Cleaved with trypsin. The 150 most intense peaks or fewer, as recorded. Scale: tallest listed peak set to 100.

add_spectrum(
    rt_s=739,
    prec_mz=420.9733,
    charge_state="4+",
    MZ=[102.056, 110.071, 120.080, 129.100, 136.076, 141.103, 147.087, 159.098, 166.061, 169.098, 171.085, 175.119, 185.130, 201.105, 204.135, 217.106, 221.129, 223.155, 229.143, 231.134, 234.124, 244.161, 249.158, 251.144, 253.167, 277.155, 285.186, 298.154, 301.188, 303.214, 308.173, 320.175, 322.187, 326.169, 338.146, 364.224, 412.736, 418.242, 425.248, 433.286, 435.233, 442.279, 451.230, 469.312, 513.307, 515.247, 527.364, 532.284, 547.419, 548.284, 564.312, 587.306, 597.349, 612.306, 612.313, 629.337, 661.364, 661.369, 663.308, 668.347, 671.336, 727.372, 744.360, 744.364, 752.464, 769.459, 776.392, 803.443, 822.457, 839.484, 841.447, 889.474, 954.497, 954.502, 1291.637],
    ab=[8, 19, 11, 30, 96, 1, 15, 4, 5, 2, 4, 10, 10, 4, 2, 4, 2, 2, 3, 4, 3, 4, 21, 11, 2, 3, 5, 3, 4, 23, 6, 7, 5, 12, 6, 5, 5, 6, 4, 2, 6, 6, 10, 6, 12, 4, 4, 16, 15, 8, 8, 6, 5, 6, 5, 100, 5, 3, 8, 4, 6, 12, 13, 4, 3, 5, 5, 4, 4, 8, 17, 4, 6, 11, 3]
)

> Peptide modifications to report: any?
No, there is none to report.

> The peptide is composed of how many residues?
It contains 14 residues.

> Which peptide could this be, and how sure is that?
{"YIIHAEPIDPNDKR": "firm, 99%"}

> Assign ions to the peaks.
102.056 → imm(E)
110.071 → imm(H)
136.076 → imm(Y)
175.119 → y1
249.158 → a2
277.155 → b2
303.214 → y2
322.187 → int(IHA)
326.169 → int(PID)
338.146 → int(HAE)
418.242 → y3
451.230 → int(IHAE)
532.284 → y4
612.313 → y5-NH3
629.337 → y5
727.372 → b6
744.364 → y6
954.502 → y8
1291.637 → y11

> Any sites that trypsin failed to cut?
1, namely after K13.

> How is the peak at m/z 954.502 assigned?
You are looking at y8 at m/z 954.502, which corresponds to the last 8 residues (PIDPNDKR), charge 1+.